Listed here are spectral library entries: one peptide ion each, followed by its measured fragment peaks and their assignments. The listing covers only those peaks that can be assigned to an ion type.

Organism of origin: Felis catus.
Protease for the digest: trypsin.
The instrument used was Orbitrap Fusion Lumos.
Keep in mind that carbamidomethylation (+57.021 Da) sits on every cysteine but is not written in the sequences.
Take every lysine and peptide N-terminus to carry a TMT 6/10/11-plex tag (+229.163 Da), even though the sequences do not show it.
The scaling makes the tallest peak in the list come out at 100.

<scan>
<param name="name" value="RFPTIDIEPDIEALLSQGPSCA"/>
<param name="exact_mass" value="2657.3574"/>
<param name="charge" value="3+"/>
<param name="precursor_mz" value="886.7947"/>
<mz>120.081 133.043 155.081 157.097 185.092 201.123 213.087 224.102 230.170 242.113 248.069 250.086 326.171 370.173 386.272 402.144 434.169 455.213 480.280 491.192 526.251 533.341 536.821 601.343 649.874 698.380 707.383 763.925 828.445 863.964 920.507 959.551 1072.640 1173.681 1184.648 1201.676 1413.757 1655.877</mz>
<i>15 10 9 6 4 5 15 5 23 5 4 22 6 5 6 6 11 9 66 19 7 6 9 51 6 6 100 29 86 71 14 35 6 12 9 30 12 7</i>
<ion>"imm F" "imm C(cam)" "internal GP" "internal PS-CO" "internal PS" "internal LS" "internal PD" "internal GPS-H2O" "tag ion" "internal GPS" "internal SC" "y2+" "internal PDI" "internal SQGP" "b1+" "internal GPSC" "y4+" "internal DIEP" "b6++" "y5+" "internal PDIEA" "b2+" "b7++" "b8++" "b9++" "b10-H2O++" "b10++" "b11++" "b12++" "b13++" "b14++" "b6+" "b7+" "a8+" "b8-NH3+" "b8+" "b10+" "b12+"</ion>
</scan>
Reliability: confident, 99%

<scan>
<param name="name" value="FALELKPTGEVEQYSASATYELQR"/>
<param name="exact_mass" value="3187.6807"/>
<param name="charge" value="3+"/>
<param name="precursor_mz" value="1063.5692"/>
<mz>136.076 175.119 230.170 293.114 349.244 357.177 377.240 385.174 416.263 420.282 448.277 533.365 561.362 580.878 613.283 662.410 679.932 690.405 708.371 708.441 772.961 775.495 803.489 809.422 822.496 880.457 887.017 951.047 967.483 1038.528 1057.568 1076.097 1125.558 1160.749 1193.604 1288.623 1371.218 1399.666 1416.686 1545.721 1644.782 1830.857</mz>
<i>12 18 100 5 16 5 26 6 14 6 30 5 25 41 4 6 8 53 6 7 44 5 18 5 14 8 24 23 9 11 4 9 25 11 7 19 4 5 8 10 5 5</i>
<ion>"imm Y" "y1+" "tag ion" "internal YE" "a1+" "internal VEQ" "b1+" "internal PTGE" "y3+" "a2+" "b2+" "a3+" "b3+" "b6++" "internal PTGEVE" "a4+" "b8++" "b4+" "y5+" "b9++" "b10++" "a5+" "b5+" "y6+" "b11++" "y7+" "b12++" "b13++" "y8+" "y9+" "prec-H2O+++" "b15++" "y10+" "b6+" "y19++" "y11+" "y22++" "y12-NH3+" "y12+" "y13+" "y14+" "y16+"</ion>
</scan>
Reliability: confident, 99%

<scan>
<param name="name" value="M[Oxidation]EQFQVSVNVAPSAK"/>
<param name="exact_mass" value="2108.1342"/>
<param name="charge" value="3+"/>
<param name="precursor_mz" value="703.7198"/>
<mz>120.081 230.170 301.151 316.203 376.276 447.314 534.347 570.311 631.398 634.308 717.380 781.374 845.436 909.435 944.508 1008.509 1077.527</mz>
<i>31 47 7 7 53 14 21 9 100 31 10 20 19 22 12 12 14</i>
<ion>"imm F" "tag ion" "internal SVN" "y4++" "y1+" "y2+" "y3+" "b3-CH4SO+" "y4+" "b3+" "b4-CH4SO+" "b4+" "b5-CH4SO+" "b5+" "b6-CH4SO+" "b6+" "b7-H2O+"</ion>
</scan>
Reliability: confident, 99%

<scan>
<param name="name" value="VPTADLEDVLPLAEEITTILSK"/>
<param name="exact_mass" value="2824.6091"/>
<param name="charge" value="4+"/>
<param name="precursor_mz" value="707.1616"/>
<mz>102.055 183.149 201.087 201.123 211.144 215.139 227.066 229.118 230.170 243.134 245.077 259.092 282.181 301.244 329.239 330.130 358.161 376.276 385.172 411.224 443.214 463.308 473.188 527.339 540.267 558.382 576.393 598.377 627.299 653.351 689.476 713.404 790.524 826.488 891.572 955.530 1004.656 1070.558 1133.698 1169.626 1262.741 1282.710 1333.779</mz>
<i>3 16 4 5 15 4 4 3 18 5 7 3 14 7 28 8 10 32 6 16 4 77 3 11 28 3 66 15 3 14 18 100 15 24 24 7 7 70 4 18 4 12 3</i>
<ion>"imm E" "internal LP-CO" "internal AE" "internal LS" "internal LP" "internal IT" "internal ED-H2O" "internal DL" "tag ion" "internal LE" "internal ED" "internal EE" "internal PLA" "a1+" "b1+" "internal AEE" "internal DLE" "y1+" "internal PTAD" "internal PLAE" "internal LAEE" "y2+" "internal DLED" "b3+" "internal PLAEE" "y3-H2O+" "y3+" "b4+" "internal PTADLE" "internal PLAEEI" "y4+" "b5+" "y5+" "b6+" "y6+" "b7+" "y7+" "b8+" "y8+" "b9+" "y9+" "b10+" "y10+"</ion>
</scan>
Reliability: confident, 99%

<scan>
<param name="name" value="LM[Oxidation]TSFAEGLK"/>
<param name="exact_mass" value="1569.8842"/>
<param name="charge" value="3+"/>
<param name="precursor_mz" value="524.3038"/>
<mz>102.055 120.081 173.092 191.118 201.087 219.113 230.170 258.109 315.259 343.255 376.276 489.360 490.290 527.340 546.382 563.347 573.326 591.337 614.371 650.375 657.412 660.359 675.424 678.369 746.460 761.438 797.442 807.428 825.437 832.476 893.523 896.474 1018.538 1082.538</mz>
<i>8 80 4 5 8 4 28 4 4 16 100 22 14 4 69 3 4 15 12 5 11 23 25 38 14 7 9 4 26 10 3 11 6 4</i>
<ion>"imm E" "imm F" "internal AE-CO" "internal FA-CO" "internal AE" "internal FA" "tag ion" "internal AEG" "a1+" "b1+" "y1+" "y2+" "b2+" "b3-CH4SO+" "y3+" "a3+" "b3-H2O+" "b3+" "b4-CH4SO+" "a4+" "y4-H2O+" "b4-H2O+" "y4+" "b4+" "y5+" "b5-CH4SO+" "a5+" "b5-H2O+" "b5+" "b6-CH4SO+" "y6+" "b6+" "b8-CH4SO+" "b8+"</ion>
</scan>
Reliability: confident, 99%